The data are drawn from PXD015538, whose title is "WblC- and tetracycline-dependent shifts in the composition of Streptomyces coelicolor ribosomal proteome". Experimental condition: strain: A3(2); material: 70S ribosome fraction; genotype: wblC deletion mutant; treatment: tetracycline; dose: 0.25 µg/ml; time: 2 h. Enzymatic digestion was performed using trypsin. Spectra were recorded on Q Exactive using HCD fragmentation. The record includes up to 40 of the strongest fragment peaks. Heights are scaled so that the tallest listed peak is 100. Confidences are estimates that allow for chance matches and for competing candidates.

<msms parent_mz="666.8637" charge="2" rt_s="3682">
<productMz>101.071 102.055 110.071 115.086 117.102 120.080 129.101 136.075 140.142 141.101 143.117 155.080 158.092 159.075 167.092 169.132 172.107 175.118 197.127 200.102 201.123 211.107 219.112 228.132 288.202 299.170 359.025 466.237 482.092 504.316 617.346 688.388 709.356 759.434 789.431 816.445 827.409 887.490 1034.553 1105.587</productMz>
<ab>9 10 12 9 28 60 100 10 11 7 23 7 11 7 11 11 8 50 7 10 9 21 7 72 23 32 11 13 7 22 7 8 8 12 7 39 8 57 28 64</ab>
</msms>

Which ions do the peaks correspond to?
[(101.071, "immonium Q"), (102.055, "immonium E"), (120.080, "immonium F"), (158.092, "y(1)-NH3"), (159.075, "internal AS"), (172.107, "internal QA-CO"), (175.118, "y(1)"), (200.102, "internal QA"), (201.123, "internal SL"), (211.107, "b(2)-NH3"), (219.112, "internal AF"), (228.132, "b(2)"), (288.202, "y(2)"), (299.170, "b(3)"), (617.346, "y(5)"), (688.388, "y(6)"), (759.434, "y(7)"), (816.445, "y(8)"), (887.490, "y(9)"), (1034.553, "y(10)"), (1105.587, "y(11)")]

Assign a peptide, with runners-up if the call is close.
VQAFAGAASLELR (very high, 99%)

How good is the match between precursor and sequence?
Calc. m/z 666.8672, error -5.2 ppm.